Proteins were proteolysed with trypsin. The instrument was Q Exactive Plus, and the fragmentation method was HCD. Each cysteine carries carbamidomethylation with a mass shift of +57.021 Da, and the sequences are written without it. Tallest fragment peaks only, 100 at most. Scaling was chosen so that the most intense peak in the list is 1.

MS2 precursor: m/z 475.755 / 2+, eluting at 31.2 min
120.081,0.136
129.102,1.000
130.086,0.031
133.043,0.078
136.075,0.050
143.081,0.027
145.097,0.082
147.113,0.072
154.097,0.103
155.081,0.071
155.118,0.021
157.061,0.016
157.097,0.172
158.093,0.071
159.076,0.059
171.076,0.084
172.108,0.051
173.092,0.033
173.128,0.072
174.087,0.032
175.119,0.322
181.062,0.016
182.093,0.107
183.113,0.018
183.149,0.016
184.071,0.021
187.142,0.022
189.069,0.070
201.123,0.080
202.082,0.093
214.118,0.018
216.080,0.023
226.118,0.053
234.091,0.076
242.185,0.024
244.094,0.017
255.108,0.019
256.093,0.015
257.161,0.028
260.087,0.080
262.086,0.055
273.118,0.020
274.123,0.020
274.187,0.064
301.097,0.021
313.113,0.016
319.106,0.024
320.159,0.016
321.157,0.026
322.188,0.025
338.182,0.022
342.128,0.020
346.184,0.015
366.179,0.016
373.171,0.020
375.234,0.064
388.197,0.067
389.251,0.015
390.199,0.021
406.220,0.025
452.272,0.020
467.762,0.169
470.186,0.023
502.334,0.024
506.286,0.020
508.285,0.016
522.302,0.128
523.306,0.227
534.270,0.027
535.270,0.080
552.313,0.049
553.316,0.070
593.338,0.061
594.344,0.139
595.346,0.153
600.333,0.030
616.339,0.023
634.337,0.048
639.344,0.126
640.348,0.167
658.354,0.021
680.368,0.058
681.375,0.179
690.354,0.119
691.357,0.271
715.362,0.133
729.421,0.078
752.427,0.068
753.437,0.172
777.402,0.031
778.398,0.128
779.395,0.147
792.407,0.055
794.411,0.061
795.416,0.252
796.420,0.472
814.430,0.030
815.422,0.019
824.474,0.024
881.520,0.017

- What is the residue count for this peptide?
  The peptide has 9 residues.

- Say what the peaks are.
  y1 (175.119), y2 (274.187), y3 (375.234), y4 (522.302), y5 (593.338), y6 (680.368), y7 (794.411), b2 (157.097), y1-NH3 (158.093), y2-NH3 (257.161), a2 (129.102), internal-NSA-H2O (255.108), internal-NSA (273.118), internal-AFT (320.159), imm. F (120.081)

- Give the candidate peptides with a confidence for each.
  GVNSAFTVR
Assignment confidence: 99%

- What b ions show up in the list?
  b2.

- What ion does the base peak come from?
  The signal at m/z 129.102 is annotated a2: the first 2 residues (GV), charge 1+, minus CO.